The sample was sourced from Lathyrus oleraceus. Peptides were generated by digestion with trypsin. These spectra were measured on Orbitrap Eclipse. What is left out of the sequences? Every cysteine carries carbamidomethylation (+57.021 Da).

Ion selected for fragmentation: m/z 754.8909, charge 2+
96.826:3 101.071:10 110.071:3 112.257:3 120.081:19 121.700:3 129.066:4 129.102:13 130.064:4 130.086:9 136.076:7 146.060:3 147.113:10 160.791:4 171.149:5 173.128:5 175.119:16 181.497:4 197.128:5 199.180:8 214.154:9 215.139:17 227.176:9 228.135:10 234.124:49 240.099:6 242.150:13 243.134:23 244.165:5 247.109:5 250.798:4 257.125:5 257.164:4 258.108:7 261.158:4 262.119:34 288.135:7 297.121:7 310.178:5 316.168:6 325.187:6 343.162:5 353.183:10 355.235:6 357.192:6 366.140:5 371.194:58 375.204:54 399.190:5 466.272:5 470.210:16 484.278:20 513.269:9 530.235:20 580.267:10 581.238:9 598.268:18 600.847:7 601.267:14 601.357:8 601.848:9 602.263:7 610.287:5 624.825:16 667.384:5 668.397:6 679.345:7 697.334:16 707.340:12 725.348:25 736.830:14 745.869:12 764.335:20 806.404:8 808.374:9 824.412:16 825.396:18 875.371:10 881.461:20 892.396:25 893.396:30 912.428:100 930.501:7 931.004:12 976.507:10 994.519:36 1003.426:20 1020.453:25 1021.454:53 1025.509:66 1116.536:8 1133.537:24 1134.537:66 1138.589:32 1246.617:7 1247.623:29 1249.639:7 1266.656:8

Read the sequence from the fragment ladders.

Precursor record: m/z 754.8909 | charge 2+ | neutral mass 1507.767 Da.

Start at 19.018 (water plus a proton) and follow the y series from the C-terminus:
y1 147.113: +128.095 = K
y2 310.178: +163.065 = Y
y3 470.210: +160.032 = C(+57.02)
y4 598.268: +128.058 = Q
y5 697.334: +99.066 = V
y6 825.396: +128.062 = Q
y7 912.428: +87.032 = S
y8 1025.509: +113.081 = L/I
y9 1138.589: +113.080 = L/I
y10 1266.656: +128.067 = Q
Last y ion to whole peptide (MH+): 242.12 = possibly E + L/I, or K + N, or N + Q (order not shown)

The b series goes from the N-terminus, and its starting value is a proton (1.007):
b2 243.134: +242.127 = possibly E + L/I, or K + N (order not shown)
b3 371.194: +128.060 = Q
b4 484.278: +113.084 = L/I

Sequence with mass gaps: <242.127>QLLSQVQCYK. Read L as L or I.

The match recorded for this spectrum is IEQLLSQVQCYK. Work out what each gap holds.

242.127 Da is IE, whose residues add up to 242.127.
Calculated mass 1507.770 Da; observed 1507.767 Da.

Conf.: very high
Ions assigned: {"101.071": "immonium Q", "129.102": "y1-H2O", "130.086": "y1-NH3", "136.076": "immonium Y", "147.113": "y1", "215.139": "a2", "243.134": "b2", "310.178": "y2", "353.183": "b3-H2O", "355.235": "internal QLL", "371.194": "b3", "466.272": "b4-H2O", "470.210": "y3", "484.278": "b4", "581.238": "y4-NH3", "598.268": "y4", "624.825": "y10-H2O^2", "697.334": "y5", "808.374": "y6-NH3", "825.396": "y6", "912.428": "y7", "1025.509": "y8", "1138.589": "y9", "1249.639": "y10-NH3", "1266.656": "y10"}